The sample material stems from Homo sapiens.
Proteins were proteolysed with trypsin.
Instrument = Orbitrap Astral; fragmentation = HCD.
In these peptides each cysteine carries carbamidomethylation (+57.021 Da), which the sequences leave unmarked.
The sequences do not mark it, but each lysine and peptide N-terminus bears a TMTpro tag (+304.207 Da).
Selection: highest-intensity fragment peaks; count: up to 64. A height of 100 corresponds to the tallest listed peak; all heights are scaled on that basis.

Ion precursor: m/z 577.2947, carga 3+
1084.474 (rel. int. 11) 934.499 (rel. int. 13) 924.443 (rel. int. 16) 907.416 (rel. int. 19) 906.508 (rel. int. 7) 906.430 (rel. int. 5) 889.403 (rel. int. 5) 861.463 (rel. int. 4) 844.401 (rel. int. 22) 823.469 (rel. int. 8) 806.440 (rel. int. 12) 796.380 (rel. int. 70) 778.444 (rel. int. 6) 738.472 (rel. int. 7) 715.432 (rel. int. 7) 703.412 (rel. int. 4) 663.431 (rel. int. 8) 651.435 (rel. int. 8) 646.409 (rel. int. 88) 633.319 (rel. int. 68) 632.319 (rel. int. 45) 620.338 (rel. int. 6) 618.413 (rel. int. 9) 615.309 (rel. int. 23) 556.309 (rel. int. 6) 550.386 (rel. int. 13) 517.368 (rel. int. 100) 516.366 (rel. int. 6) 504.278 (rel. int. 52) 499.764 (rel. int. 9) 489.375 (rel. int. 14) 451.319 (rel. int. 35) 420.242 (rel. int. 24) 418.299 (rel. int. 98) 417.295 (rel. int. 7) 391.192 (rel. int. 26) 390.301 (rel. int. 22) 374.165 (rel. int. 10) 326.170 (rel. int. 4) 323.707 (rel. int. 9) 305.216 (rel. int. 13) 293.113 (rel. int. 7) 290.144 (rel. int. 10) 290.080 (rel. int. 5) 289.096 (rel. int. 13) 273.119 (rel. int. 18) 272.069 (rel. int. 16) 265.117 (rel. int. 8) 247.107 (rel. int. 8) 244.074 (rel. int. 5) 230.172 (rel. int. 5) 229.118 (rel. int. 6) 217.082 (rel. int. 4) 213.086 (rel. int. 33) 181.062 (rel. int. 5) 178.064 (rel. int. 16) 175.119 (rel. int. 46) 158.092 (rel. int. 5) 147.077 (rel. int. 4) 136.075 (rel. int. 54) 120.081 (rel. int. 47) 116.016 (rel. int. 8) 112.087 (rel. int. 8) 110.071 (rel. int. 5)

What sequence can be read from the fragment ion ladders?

The precursor has m/z 577.2947 and charge 3+, which gives a neutral mass of 1728.862 Da.

Stepping through the y ions from the C-terminus, beginning from water plus a proton (19.018):
y1 175.119: +156.101 = R
y2 290.144: +115.025 = D
y3 391.192: +101.048 = T
y4 504.278: +113.086 = L/I
y5 633.319: +129.041 = E
y6 796.380: +163.061 = Y
y7 924.443: +128.063 = Q
y8 1084.474: +160.031 = C(+57.02)
Interval from the last y ion to the full peptide (MH+): 645.40 = residues left unassigned

b-ion ladder, read starting at the N-terminus, from a single proton (1.007):
b1 418.299: +417.292 = L/I with the terminal +304.21
b2 517.368: +99.069 = V
b3 646.409: +129.041 = E
b4 806.440: +160.031 = C(+57.02)
b5 934.499: +128.059 = Q

Sequence matched: LVECQYELTDR (theoretical mass 1728.868 Da). Telling L from I takes more than these masses.

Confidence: high
Fragment annotation: 112.087 (immonium R-NH3); 136.075 (immonium Y); 158.092 (y1-NH3); 175.119 (y1); 217.082 (internal-TD); 229.118 (internal-VE); 265.117 (internal-YE-CO); 272.069 (internal-EC-H2O); 273.119 (y2-NH3); 289.096 (internal-CQ); 290.080 (internal-EC); 290.144 (y2); 293.113 (internal-YE); 305.216 (whole tag); 374.165 (y3-NH3); 390.301 (a1); 391.192 (y3); 418.299 (b1); 489.375 (a2); 504.278 (y4); 517.368 (b2); 615.309 (y5-H2O); 618.413 (a3); 633.319 (y5); 646.409 (b3); 778.444 (a4); 796.380 (y6); 806.440 (b4); 906.430 (y7-H2O); 906.508 (a5); 907.416 (y7-NH3); 924.443 (y7); 934.499 (b5); 1084.474 (y8)